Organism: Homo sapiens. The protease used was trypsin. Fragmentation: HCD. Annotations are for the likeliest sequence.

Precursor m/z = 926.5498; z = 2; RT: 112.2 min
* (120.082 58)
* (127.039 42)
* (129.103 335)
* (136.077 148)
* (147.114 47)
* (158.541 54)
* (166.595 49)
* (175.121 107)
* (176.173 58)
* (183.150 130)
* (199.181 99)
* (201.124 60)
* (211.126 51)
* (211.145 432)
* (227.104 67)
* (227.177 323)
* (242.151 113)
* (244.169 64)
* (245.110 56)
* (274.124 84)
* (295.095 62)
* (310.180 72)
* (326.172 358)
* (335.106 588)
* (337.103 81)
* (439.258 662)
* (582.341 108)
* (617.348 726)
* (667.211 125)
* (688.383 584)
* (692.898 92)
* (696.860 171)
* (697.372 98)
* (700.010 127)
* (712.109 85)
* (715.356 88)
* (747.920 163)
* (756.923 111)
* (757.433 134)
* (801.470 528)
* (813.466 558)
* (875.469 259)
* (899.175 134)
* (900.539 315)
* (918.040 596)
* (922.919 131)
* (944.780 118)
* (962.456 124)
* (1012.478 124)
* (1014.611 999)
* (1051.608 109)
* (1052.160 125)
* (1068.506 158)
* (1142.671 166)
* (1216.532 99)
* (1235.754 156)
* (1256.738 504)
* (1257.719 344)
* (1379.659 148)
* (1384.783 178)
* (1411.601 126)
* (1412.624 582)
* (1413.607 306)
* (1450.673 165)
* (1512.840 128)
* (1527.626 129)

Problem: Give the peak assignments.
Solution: 175.121 y(1), 199.181 a(2), 227.177 b(2), 617.348 y(5), 688.383 y(6), 692.898 y(12)^2, 747.920 y(13)-18^2, 756.923 y(13)^2, 801.470 y(7), 813.466 y(14)^2, 900.539 y(8), 918.040 precursor-17^2, 1142.671 y(10), 1235.754 b(11), 1384.783 y(12), 1512.840 y(13)

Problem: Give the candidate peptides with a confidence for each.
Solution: LLIQQNKNVIAPLMTR
ID confidence: 0.99

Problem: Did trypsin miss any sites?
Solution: 1 found, after K7.

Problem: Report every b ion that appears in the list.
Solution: b2 and b11.

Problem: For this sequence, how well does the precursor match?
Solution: The theoretical m/z is 926.5455, which gives an error of +4.7 ppm.